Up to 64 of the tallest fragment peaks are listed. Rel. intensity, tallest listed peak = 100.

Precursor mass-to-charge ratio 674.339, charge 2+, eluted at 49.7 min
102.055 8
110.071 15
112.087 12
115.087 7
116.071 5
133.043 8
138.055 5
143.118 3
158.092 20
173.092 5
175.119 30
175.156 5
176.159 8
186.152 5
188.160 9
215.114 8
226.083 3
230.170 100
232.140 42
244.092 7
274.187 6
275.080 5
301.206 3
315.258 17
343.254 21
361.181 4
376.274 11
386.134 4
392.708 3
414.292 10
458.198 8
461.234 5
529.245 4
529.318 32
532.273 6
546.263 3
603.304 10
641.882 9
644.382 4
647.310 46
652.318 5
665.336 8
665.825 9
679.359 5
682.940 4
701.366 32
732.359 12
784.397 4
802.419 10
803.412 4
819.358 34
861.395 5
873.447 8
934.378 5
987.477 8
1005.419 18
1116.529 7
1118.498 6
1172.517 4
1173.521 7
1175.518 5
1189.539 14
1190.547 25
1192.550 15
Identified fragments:
Imm-E 102.055
Imm-R-NH3 112.087
y1-NH3 158.092
int. TA 173.092
y1 175.119
y2-NH3 215.114
int. NE-H2O 226.083
intact tag 230.170
y2 232.140
int. NE 244.092
a1 315.258
b1 343.254
y3 361.181
b2 414.292
y4-NH3 458.198
b3 529.318
y5 546.263
y6 647.310
precursor-H2O²⁺ 665.336
precursor-NH3²⁺ 665.825
b5 701.366
b6-H2O 784.397
b6 802.419
y8 819.358
b7 873.447
y9 934.378
y10 1005.419
b9 1116.529
First choice: [TMT6plex]-LAN[Deamidated]GDTANEGR
Certainty: secure, 99%
Mods: a TMT 6/10/11-plex tag on the N-terminus and deamidation on N3 | Formula: C51[13C]4H91N16[15N]O22 | Matched intensity: 67% | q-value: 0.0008 | Protein match: Galectin-3-binding protein (CANT1, A0A8C0RWJ2) | Neutral mass: 1346.663 Da

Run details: In terms of species, the sample is from Canis lupus familiaris. Conditions of this sample: material: cerebrospinal fluid. Proteins were subjected to digestion with trypsin. Which instrument? Q Exactive Plus.